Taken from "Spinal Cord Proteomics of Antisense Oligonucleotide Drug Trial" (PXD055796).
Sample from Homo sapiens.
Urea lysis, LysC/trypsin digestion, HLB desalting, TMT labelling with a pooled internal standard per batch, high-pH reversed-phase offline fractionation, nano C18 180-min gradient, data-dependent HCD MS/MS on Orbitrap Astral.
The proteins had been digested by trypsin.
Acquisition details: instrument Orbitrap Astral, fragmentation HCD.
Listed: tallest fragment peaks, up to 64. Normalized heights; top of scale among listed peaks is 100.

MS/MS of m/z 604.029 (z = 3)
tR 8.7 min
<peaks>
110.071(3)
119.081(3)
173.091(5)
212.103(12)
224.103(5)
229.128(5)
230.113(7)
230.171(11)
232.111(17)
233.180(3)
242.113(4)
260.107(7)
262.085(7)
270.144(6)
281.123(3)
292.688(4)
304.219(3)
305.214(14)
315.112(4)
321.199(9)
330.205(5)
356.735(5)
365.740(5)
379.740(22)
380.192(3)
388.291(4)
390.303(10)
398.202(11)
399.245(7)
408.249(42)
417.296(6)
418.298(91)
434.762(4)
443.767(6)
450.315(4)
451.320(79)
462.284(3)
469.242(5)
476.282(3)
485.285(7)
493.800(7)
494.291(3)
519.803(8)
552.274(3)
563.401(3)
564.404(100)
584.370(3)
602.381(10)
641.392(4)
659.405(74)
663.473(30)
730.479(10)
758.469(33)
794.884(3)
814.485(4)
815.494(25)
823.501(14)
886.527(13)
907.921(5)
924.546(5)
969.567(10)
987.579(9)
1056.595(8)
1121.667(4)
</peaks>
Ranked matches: {"(tmtpro)-LPSGVGATC(cam)VLK(tmtpro)": "99%"}
Elemental formula: C68[13C]14H142N16[15N]4O22S; Monoisotopic mass: 1809.0679 Da; Bond coverage: 10 of 11; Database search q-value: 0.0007; Protein: ATP-binding cassette sub-family A member 2 (ABCA2, Q9BZC7); Neutral mass: 1809.065 Da
Assigned peaks:
<peaks>
110.071(3) [?]
119.081(3) [?]
173.091(5) [int. AT]
212.103(12) [int. GAT-18]
224.103(5) [int. PSG-18]
229.128(5) [?]
230.113(7) [int. GAT]
230.171(11) [?]
232.111(17) [int. C(cam)V-28]
233.180(3) [?]
242.113(4) [int. PSG]
260.107(7) [int. C(cam)V]
262.085(7) [int. TC(cam)]
270.144(6) [?]
281.123(3) [?]
292.688(4) [?]
304.219(3) [?]
305.214(14) [tag ion]
315.112(4) [?]
321.199(9) [?]
330.205(5) [?]
356.735(5) [?]
365.740(5) [?]
379.740(22) [?]
380.192(3) [?]
388.291(4) [?]
390.303(10) [a1]
398.202(11) [int. PSGVG]
399.245(7) [?]
408.249(42) [?]
417.296(6) [?]
418.298(91) [b1]
434.762(4) [?]
443.767(6) [?]
450.315(4) [?]
451.320(79) [y1]
462.284(3) [?]
469.242(5) [int. PSGVGA]
476.282(3) [?]
485.285(7) [?]
493.800(7) [?]
494.291(3) [?]
519.803(8) [?]
552.274(3) [?]
563.401(3) [?]
564.404(100) [y2]
584.370(3) [b3-18]
602.381(10) [b3]
641.392(4) [b4-18]
659.405(74) [b4]
663.473(30) [y3]
730.479(10) [a5]
758.469(33) [b5]
794.884(3) [?]
814.485(4) [?]
815.494(25) [b6]
823.501(14) [y4]
886.527(13) [b7]
907.921(5) [?]
924.546(5) [y5]
969.567(10) [b8-18]
987.579(9) [b8]
1056.595(8) [?]
1121.667(4) [?]
</peaks>